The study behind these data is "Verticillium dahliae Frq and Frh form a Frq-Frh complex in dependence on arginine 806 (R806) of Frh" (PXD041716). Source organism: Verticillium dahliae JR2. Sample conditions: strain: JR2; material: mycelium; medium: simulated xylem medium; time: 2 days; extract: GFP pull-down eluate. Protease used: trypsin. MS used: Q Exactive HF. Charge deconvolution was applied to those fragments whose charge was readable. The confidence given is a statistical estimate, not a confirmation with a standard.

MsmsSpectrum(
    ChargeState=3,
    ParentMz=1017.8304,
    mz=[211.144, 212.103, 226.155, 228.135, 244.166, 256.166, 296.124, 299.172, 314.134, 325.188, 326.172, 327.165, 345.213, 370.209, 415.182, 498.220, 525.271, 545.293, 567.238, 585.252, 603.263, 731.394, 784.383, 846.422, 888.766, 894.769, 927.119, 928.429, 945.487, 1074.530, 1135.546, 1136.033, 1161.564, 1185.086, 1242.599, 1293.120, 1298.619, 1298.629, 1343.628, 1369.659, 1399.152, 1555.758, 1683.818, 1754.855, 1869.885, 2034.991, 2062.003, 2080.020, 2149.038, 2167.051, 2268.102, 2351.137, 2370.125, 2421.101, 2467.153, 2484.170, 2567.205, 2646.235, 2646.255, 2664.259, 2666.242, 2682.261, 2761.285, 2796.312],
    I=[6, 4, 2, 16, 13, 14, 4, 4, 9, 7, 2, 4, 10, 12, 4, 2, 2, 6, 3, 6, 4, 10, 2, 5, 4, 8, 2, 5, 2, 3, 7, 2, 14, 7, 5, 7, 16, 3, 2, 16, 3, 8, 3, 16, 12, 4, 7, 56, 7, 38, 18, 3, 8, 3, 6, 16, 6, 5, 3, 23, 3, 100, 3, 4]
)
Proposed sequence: AALNPTDTTSPIDAQSVAHSEVDSVAETPK (near certain)
Mods: none
Molecular formula: C128H207N35O51
Theoretical neutral mass: 3050.4680 Da
Share of listed intensity explained: 87%
Precursor neutral mass: 3050.469 Da
Fragment ions:
m/z 211.144: int. PI
m/z 212.103: int. NP
m/z 226.155: y2-H2O
m/z 228.135: int. LN
m/z 244.166: y2
m/z 256.166: b3
m/z 296.124: int. PTD-H2O
m/z 299.172: int. ALN
m/z 314.134: int. PTD
m/z 325.188: int. LNP
m/z 326.172: int. PID
m/z 345.213: y3
m/z 370.209: b4
m/z 415.182: int. PTDT
m/z 545.293: y5
m/z 603.263: int. PTDTTS
m/z 731.394: y7
m/z 784.383: b8
m/z 846.422: y8
m/z 945.487: y9
m/z 1074.530: y10
m/z 1161.564: y11
m/z 1185.086: y23^2
m/z 1242.599: y24^2
m/z 1293.120: y25^2
m/z 1298.619: y12
m/z 1369.659: y13
m/z 1555.758: y15
m/z 1683.818: y16
m/z 1754.855: y17
m/z 1869.885: y18
m/z 2062.003: y20-H2O
m/z 2080.020: y20
m/z 2149.038: y21-H2O
m/z 2167.051: y21
m/z 2268.102: y22
m/z 2351.137: y23-H2O
m/z 2467.153: y24-NH3
m/z 2484.170: y24
m/z 2567.205: y25-H2O
m/z 2664.259: y26-H2O
m/z 2682.261: y26
m/z 2796.312: y27